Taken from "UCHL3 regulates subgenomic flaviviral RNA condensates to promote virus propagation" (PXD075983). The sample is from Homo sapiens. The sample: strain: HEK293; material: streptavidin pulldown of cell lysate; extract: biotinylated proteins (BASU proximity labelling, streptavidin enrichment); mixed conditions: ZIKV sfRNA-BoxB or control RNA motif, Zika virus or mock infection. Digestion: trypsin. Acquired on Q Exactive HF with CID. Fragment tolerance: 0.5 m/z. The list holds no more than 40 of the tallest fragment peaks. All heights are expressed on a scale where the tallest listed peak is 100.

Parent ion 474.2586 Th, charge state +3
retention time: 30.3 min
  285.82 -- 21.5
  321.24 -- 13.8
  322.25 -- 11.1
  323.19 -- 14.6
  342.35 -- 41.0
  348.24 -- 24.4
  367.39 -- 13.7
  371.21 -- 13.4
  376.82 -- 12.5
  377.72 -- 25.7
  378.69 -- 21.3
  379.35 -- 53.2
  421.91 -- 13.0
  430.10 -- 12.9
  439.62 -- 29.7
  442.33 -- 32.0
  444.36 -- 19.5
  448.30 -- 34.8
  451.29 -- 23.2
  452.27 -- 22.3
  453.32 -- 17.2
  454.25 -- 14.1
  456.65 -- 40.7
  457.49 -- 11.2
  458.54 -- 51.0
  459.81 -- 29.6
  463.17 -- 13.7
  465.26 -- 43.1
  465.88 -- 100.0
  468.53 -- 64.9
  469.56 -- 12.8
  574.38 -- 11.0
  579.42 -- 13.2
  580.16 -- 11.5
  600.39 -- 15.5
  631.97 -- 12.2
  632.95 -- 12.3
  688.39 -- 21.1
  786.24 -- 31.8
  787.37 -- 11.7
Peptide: [+304.2071]-HQYNAQLSR
Assignment confidence: confident, 98%
Elemental formula: C55[13C]7H98N18[15N]2O18; Error: -0.3 ppm; Share of listed intensity explained: 20%; Bond coverage: 5 of 8; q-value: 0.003; Source protein: Trichoplein keratin filament-binding protein (TCHP, Q9BT92); Organism: Homo sapiens
Ions assigned:
  285.82 -- 21.5 <b2(2+)>
  321.24 -- 13.8 <unassigned>
  322.25 -- 11.1 <unassigned>
  323.19 -- 14.6 <unassigned>
  342.35 -- 41.0 <unassigned>
  348.24 -- 24.4 <unassigned>
  367.39 -- 13.7 <b3(2+)>
  371.21 -- 13.4 <unassigned>
  376.82 -- 12.5 <unassigned>
  377.72 -- 25.7 <unassigned>
  378.69 -- 21.3 <unassigned>
  379.35 -- 53.2 <unassigned>
  421.91 -- 13.0 <unassigned>
  430.10 -- 12.9 <unassigned>
  439.62 -- 29.7 <unassigned>
  442.33 -- 32.0 <b1>
  444.36 -- 19.5 <unassigned>
  448.30 -- 34.8 <unassigned>
  451.29 -- 23.2 <unassigned>
  452.27 -- 22.3 <unassigned>
  453.32 -- 17.2 <unassigned>
  454.25 -- 14.1 <unassigned>
  456.65 -- 40.7 <unassigned>
  457.49 -- 11.2 <unassigned>
  458.54 -- 51.0 <unassigned>
  459.81 -- 29.6 <b5(2+)>
  463.17 -- 13.7 <unassigned>
  465.26 -- 43.1 <unassigned>
  465.88 -- 100.0 <unassigned>
  468.53 -- 64.9 <precursor-H2O(3+)>
  469.56 -- 12.8 <unassigned>
  574.38 -- 11.0 <y5>
  579.42 -- 13.2 <unassigned>
  580.16 -- 11.5 <unassigned>
  600.39 -- 15.5 <unassigned>
  631.97 -- 12.2 <unassigned>
  632.95 -- 12.3 <unassigned>
  688.39 -- 21.1 <y6>
  786.24 -- 31.8 <unassigned>
  787.37 -- 11.7 <unassigned>